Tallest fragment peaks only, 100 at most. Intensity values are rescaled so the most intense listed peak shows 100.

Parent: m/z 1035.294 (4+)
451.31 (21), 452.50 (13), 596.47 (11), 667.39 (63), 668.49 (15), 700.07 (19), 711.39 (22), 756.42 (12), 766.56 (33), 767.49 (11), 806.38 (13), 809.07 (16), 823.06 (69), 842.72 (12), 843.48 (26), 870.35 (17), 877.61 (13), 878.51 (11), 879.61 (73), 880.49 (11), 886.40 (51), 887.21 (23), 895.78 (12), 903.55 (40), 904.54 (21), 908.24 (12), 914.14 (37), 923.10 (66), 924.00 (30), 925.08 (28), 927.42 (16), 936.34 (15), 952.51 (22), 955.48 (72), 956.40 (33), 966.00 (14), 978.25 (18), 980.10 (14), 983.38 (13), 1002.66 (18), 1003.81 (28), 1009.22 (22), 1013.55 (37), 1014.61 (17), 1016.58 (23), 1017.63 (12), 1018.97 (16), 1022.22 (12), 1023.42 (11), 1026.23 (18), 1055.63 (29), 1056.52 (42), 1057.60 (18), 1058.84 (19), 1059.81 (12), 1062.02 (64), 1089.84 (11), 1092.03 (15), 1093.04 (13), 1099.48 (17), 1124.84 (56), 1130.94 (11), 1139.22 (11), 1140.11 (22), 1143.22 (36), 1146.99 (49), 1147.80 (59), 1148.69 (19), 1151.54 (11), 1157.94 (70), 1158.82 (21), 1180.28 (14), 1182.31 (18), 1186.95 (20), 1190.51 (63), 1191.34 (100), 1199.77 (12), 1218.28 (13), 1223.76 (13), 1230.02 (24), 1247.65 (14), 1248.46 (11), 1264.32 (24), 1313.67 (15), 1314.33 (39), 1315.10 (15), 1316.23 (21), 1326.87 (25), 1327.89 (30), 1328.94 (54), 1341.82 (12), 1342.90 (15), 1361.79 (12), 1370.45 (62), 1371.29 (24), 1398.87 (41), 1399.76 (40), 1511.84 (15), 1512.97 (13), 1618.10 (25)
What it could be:
1. [+304.2071]-YQDEDTPPQEHISPQITNEVIGPELVHVSEK[+304.2071] at M+1 [80%]
2. [+304.2071]-YQDEDTPPQEHISPQ[+0.9840]ITNEVIGPELVHVSEK[+304.2071] [5%]
Deamidation and a 13C precursor both add about 1 Da.
Measured neutral mass: 4137.147 Da (M+1 peak)
Fragment ions under the best match:
451.31	y1
667.39	y3
766.56	y4
903.55	y5
1002.66	y6
1341.82	y9
1398.87	y10
700.07	y10^2+
978.25	y15^2+
1146.99	y18^2+
1316.23	y21^2+
596.47	b2
711.39	b3
955.48	b5
1056.52	b6
823.06	b11^2+
879.61	b12^2+
923.10	b13^2+
1092.03	b16^2+
1199.77	b18^2+
1264.32	b19^2+
1313.67	b20^2+
1370.45	b21^2+
1618.10	b26^2+
1124.84	b27^3+
1157.94	b28^3+
1190.51	y19^2+ or b18-H2O^2+
1511.84	y11 or b24^2+
668.49	y3 iso1
767.49	y4 iso1
904.54	y5 iso1
956.40	b5 iso1
1057.60	b6 iso1
1399.76	y10 iso1

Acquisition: The sample originates from Homo sapiens. Recorded for this sample: strain: HEK293A; material: cells; extract: streptavidin pulldown of biotinylated proteins; multiplexed conditions: Galphaq(Q209L)-TurboID, Galphaq(wild type)-TurboID, TurboID-CaaX control. Digestion protease: trypsin. The fragmentation method was CID, and the measurements were made on Orbitrap Fusion. Low-resolution MS/MS; allow 0.5 m/z on fragment masses.